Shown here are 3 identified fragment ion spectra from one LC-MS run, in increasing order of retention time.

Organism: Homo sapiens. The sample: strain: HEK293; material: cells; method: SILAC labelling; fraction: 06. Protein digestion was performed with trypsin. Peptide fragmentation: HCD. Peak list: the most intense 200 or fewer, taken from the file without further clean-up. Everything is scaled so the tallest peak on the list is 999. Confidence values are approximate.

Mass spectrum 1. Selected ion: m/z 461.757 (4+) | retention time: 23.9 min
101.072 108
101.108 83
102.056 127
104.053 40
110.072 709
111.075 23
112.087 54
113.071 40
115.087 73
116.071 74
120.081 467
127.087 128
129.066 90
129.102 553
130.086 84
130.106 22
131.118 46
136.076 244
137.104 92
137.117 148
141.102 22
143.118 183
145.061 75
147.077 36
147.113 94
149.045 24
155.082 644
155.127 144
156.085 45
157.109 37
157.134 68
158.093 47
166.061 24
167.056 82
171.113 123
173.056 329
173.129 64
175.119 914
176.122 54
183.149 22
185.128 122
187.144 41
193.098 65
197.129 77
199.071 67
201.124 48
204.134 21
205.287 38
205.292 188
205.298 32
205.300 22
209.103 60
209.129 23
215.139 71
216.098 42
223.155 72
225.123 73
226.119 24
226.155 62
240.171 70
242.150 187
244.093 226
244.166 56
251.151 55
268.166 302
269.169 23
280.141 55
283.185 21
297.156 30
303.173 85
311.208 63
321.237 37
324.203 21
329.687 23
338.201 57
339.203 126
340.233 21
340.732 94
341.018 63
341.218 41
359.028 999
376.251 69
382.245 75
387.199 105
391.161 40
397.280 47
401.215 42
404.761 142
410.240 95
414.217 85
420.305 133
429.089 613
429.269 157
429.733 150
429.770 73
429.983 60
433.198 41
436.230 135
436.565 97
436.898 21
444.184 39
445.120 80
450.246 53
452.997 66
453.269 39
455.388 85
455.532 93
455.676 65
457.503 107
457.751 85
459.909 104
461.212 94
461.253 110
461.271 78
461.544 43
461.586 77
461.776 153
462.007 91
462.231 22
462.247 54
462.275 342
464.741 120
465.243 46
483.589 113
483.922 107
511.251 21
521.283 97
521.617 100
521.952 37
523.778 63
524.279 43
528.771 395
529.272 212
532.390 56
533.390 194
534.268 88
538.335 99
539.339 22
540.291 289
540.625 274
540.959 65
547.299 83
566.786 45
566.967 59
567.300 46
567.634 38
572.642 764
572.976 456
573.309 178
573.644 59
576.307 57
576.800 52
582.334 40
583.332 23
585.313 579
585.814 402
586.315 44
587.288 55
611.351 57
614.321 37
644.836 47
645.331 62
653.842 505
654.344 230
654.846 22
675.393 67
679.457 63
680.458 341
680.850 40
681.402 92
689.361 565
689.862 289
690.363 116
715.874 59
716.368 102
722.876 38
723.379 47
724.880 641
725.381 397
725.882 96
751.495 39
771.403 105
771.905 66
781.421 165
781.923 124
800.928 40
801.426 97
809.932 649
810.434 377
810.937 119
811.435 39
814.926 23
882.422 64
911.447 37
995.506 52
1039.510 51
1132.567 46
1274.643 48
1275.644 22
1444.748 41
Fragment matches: y1 = 175.119 | y3 = 387.199 | y4 = 534.268 | y6++ = 414.217 | y7++ = 464.741 | y8++ = 528.771 | y9++ = 585.313 | y10++ = 653.842 | y10+++ = 436.230 | y11++ = 689.361 | y11+++ = 459.909 | y12++ = 724.880 | y12+++ = 483.589 | y13++ = 781.421 | y13+++ = 521.283 | y14++ = 809.932 | y14+++ = 540.291 | y15+++ = 572.642 | y15++++ = 429.733 | b2 = 226.155 | b6 = 538.335 | b7 = 675.393 | b7++ = 338.201 | y1-H2O = 157.109 | y1-NH3 = 158.093 | y7-NH3 = 911.447 | y8-NH3 = 1039.510 | y9-H2O++ = 576.307 | y9-NH3++ = 576.800 | y10-H2O++ = 644.836 | y10-NH3++ = 645.331 | y11-NH3++ = 680.850 | y12-H2O++ = 715.874 | y12-NH3++ = 716.368 | y14-H2O++ = 800.928 | y14-NH3++ = 801.426 | b2-NH3 = 209.129 | b7-NH3++ = 329.687 | a1 = 101.108 | precursor-NH3++++ = 457.503 | internal PG-CO = 127.087 | internal GL-CO = 143.118 | internal PG = 155.082 | internal LA-CO = 157.134 | internal GL = 171.113 | internal LA = 185.128 | internal AH = 209.103 | internal HI-CO = 223.155 | internal IQ = 242.150 | internal HI = 251.151 | internal PGL = 268.166 | internal AAH = 280.141 | internal PGLA = 339.203 | internal PGLAA = 410.240 | internal AHIQ = 450.246 | internal PGLAAH = 547.299 | Q immonium = 101.072 | H immonium = 110.072 | R-NH3 immonium = 112.087 | F immonium = 120.081 | H immonium isotope = 111.075 | internal PG isotope = 156.085 | y1 isotope = 176.122 | internal PGL isotope = 269.169 | y15++++ isotope = 429.983 | y10+++ isotope = 436.565 | y10+++ 2nd isotope = 436.898 | precursor-NH3++++ isotope = 457.751 | y7++ isotope = 465.243 | y12+++ isotope = 483.922 | y13+++ isotope = 521.617 | y13+++ 2nd isotope = 521.952 | y8++ isotope = 529.272 | b6 isotope = 539.339 | y14+++ isotope = 540.625 | y14+++ 2nd isotope = 540.959 | y15+++ isotope = 572.976 | y15+++ 2nd isotope = 573.309 | y15+++ 3rd isotope = 573.644 | y9++ isotope = 585.814 | y9++ 2nd isotope = 586.315 | y10++ isotope = 654.344 | y10++ 2nd isotope = 654.846 | y11++ isotope = 689.862 | y11++ 2nd isotope = 690.363 | y12++ isotope = 725.381 | y12++ 2nd isotope = 725.882 | y13++ isotope = 781.923 | y14++ isotope = 810.434 | y14++ 2nd isotope = 810.937 | y14++ 3rd isotope = 811.435
Candidate: KPGLAAHIQTHRFPDR
ID confidence: very high, 99%
Alternative assignments: none in contention
Molecular formula: C82H130N28O21 | Source protein: Mitogen-activated protein kinase kinase kinase kinase 5 (MAP4K5, Q9Y4K4) | Species: Homo sapiens | Residues whose order the peaks leave open: H11-R12, P14-D15

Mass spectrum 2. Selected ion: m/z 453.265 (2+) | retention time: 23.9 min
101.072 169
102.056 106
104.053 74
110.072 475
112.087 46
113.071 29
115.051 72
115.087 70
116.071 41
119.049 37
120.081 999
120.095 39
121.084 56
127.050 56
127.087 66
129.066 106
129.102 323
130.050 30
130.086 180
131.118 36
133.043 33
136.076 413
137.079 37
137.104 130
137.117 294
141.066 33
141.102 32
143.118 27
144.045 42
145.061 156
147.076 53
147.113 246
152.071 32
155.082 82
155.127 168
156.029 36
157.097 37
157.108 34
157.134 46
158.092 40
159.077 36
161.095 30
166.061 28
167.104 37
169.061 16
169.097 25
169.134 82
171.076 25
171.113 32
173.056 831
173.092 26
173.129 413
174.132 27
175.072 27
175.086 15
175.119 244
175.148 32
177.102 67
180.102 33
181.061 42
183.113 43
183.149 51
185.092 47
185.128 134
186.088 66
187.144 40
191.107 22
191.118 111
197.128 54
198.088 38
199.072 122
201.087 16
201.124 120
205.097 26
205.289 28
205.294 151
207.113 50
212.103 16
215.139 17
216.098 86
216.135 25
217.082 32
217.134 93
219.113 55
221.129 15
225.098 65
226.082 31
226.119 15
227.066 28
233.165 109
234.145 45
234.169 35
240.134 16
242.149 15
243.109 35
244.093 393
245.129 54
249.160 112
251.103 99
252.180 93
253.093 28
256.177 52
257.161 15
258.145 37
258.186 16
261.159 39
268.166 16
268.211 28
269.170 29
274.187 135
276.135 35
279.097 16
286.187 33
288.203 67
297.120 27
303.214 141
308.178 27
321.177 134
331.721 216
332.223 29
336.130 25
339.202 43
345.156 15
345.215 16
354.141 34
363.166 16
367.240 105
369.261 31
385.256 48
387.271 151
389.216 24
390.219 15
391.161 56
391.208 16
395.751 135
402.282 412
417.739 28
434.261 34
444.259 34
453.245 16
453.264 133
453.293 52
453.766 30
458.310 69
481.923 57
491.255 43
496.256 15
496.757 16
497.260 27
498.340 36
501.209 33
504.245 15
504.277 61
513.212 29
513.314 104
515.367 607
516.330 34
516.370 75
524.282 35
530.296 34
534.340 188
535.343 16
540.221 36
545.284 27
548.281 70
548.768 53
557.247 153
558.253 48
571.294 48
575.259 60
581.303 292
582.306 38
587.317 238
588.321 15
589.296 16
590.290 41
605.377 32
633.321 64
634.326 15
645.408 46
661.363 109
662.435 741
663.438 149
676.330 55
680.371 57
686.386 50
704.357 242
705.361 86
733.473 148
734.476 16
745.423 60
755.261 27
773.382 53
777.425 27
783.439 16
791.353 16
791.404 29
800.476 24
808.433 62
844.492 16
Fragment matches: y1 = 147.113 | y2 = 303.214 | y3 = 402.282 | y4 = 515.367 | y4++ = 258.186 | y5 = 662.435 | y5++ = 331.721 | y6 = 733.473 | y6++ = 367.240 | y7++ = 395.751 | b2 = 173.056 | b3 = 244.093 | b4 = 391.161 | b5 = 504.245 | y1-H2O = 129.102 | y1-NH3 = 130.086 | y2-NH3 = 286.187 | y3-NH3 = 385.256 | y4-NH3 = 498.340 | y5-NH3 = 645.408 | b3-H2O = 226.082 | a2 = 145.061 | a3 = 216.098 | a4 = 363.166 | precursor-H2O++ = 444.259 | precursor++ = 453.264 | internal GAF = 276.135 | internal LVR = 369.261 | internal GAFL = 389.216 | internal FLVR = 516.330 | R-NH3 immonium = 112.087 | F immonium = 120.081 | F immonium isotope = 121.084 | y5++ isotope = 332.223 | precursor++ isotope = 453.766 | y4 isotope = 516.370 | y5 isotope = 663.438 | y6 isotope = 734.476
Candidate: DGAFLVRK
ID confidence: very high, 99%
Alternative assignments: none in contention
Molecular formula: C41H68N12O11 | Source protein: 1-phosphatidylinositol 4,5-bisphosphate phosphodiesterase gamma-1 (PLCG1, P19174) | Species: Homo sapiens | Residues whose order the peaks leave open: none

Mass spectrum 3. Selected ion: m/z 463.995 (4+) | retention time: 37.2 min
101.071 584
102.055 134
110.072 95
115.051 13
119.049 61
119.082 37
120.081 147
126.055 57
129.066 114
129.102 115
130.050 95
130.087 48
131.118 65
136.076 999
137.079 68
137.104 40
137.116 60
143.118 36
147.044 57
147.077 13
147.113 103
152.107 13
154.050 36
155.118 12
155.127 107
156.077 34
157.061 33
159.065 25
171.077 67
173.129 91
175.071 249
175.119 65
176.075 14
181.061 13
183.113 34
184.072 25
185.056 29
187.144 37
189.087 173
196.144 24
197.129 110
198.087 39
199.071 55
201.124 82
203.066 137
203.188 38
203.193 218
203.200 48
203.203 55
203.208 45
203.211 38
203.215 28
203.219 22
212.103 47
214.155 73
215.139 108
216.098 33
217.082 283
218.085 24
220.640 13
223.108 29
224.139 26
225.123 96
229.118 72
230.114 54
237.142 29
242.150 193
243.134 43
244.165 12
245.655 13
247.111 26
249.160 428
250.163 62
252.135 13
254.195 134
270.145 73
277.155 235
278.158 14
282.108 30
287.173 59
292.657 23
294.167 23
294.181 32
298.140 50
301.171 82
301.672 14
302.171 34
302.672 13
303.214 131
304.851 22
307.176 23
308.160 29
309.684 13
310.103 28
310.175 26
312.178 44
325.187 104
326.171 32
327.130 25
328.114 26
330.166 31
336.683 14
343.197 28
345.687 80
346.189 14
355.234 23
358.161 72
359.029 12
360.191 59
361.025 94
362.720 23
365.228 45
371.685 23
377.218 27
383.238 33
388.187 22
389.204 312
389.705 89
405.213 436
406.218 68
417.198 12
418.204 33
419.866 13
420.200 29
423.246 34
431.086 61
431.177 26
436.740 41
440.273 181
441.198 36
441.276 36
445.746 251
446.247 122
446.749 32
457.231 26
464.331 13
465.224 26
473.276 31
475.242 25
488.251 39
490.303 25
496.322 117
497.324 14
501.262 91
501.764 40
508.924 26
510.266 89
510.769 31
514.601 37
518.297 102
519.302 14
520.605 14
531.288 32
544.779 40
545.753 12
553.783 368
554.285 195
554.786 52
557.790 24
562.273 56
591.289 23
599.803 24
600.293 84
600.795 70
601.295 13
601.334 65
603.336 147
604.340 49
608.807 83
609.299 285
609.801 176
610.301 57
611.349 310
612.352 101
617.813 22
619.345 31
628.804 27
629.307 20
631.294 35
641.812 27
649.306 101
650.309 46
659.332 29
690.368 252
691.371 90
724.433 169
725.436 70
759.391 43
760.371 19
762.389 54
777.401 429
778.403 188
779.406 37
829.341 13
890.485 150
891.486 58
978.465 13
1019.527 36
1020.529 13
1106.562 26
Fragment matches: y1 = 147.113 | y2 = 303.214 | y3 = 440.273 | y3++ = 220.640 | y4 = 603.336 | y5 = 690.368 | y5++ = 345.687 | y6 = 777.401 | y6++ = 389.204 | y7 = 890.485 | y7++ = 445.746 | y8 = 1019.527 | y8++ = 510.266 | y9 = 1106.562 | y9++ = 553.783 | y10++ = 617.813 | b2 = 277.155 | b3 = 405.213 | b4 = 518.297 | b5 = 619.345 | y1-H2O = 129.102 | y1-NH3 = 130.087 | y3-NH3 = 423.246 | y5-H2O++ = 336.683 | y6-H2O = 759.391 | y6-NH3 = 760.371 | y7-H2O++ = 436.740 | y9-H2O++ = 544.779 | y10-H2O++ = 608.807 | y10-NH3++ = 609.299 | y11-H2O++ = 659.332 | b3-NH3 = 388.187 | b5-H2O = 601.334 | a2 = 249.160 | a3 = 377.218 | a4 = 490.303 | internal SS-CO = 147.077 | internal SS-H2O = 157.061 | internal LS-CO = 173.129 | internal SS = 175.071 | internal LS-H2O = 183.113 | internal LT-CO = 187.144 | internal SE-CO = 189.087 | internal LT-H2O = 197.129 | internal QS-H2O = 198.087 | internal SE-H2O = 199.071 | internal LS = 201.124 | internal TQ-H2O = 212.103 | internal LQ-CO = 214.155 | internal LT = 215.139 | internal QS = 216.098 | internal SE = 217.082 | internal EL-H2O = 225.123 | internal TQ = 230.114 | internal LQ = 242.150 | internal EL = 243.134 | internal HR = 294.167 | internal QLT-H2O = 325.187 | internal SEL = 330.166 | internal QLT = 343.197 | internal LQL = 355.234 | internal SELS = 417.198 | internal YHR = 457.231 | Q immonium = 101.071 | E immonium = 102.055 | H immonium = 110.072 | Y immonium = 136.076 | Y immonium isotope = 137.079 | internal SS isotope = 176.075 | internal SE isotope = 218.085 | a2 isotope = 250.163 | b2 isotope = 278.158 | y5++ isotope = 346.189 | y6++ isotope = 389.705 | b3 isotope = 406.218 | y3 isotope = 441.276 | y7++ isotope = 446.247 | y7++ 2nd isotope = 446.749 | y8++ isotope = 510.769 | b4 isotope = 519.302 | y9++ isotope = 554.285 | y9++ 2nd isotope = 554.786 | y4 isotope = 604.340 | y10-NH3++ isotope = 609.801 | y10-NH3++ 2nd isotope = 610.301 | y5 isotope = 691.371 | y6 isotope = 778.403 | y6 2nd isotope = 779.406 | y7 isotope = 891.486 | y8 isotope = 1020.529
Candidate: YLQLTQSELSSYHRK
ID confidence: very high, 99%
Alternative assignments: none in contention
Molecular formula: C82H129N23O26 | Source protein: Tetratricopeptide repeat protein 9C (TTC9C, Q8N5M4) | Species: Homo sapiens | Residues whose order the peaks leave open: Y1-L2